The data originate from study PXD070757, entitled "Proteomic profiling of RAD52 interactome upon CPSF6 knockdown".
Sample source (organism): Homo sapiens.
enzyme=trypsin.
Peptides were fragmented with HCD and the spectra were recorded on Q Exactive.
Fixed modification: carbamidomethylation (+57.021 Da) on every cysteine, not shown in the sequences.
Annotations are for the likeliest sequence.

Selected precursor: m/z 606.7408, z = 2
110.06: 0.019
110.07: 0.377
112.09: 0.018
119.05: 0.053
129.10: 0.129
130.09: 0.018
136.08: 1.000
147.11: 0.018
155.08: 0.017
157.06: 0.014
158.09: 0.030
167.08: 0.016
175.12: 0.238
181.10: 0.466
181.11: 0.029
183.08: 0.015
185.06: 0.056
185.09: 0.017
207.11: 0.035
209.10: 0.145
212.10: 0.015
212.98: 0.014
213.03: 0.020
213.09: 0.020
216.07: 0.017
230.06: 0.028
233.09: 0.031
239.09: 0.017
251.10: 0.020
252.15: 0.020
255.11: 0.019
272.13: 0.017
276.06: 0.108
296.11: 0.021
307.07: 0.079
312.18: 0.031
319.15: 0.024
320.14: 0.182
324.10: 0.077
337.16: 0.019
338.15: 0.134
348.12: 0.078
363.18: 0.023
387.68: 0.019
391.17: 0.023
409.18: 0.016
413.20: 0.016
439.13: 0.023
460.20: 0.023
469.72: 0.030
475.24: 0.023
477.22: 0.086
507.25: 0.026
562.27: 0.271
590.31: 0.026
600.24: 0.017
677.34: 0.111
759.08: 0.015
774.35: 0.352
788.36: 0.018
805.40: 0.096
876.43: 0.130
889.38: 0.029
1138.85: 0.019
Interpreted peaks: 175.12 [y1 +R] | 312.18 [y2 +H] | 475.24 [y3 +Y] | 562.27 [y4 +S] | 774.35 [y6 +PD] | 387.68 [y6^2] | 889.38 [y7 +D] | 324.10 [b2 +YC] | 439.13 [b3 +D] | 158.09 [y1-NH3] | 296.11 [a2] | 185.09 [internal DP-CO] | 213.09 [internal DP] | 233.09 [internal SY-H2O] | 251.10 [internal SY] | 276.06 [internal CD] | 110.07 [immonium H] | 112.09 [immonium R-NH3] | 136.08 [immonium Y]
Peptide call: YCDPDSYHR
ID confidence: very strong, 99%
Modified residues: only the fixed ones; Monoisotopic mass: 1211.4666 Da; Share of listed intensity explained: 53%; Bonds covered: 6 of 8; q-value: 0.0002; From protein: Splicing factor U2AF 65 kDa subunit (U2AF2, P26368); Protein's organism: Homo sapiens; Stretches of unproven order: Y1-C2, P4-D5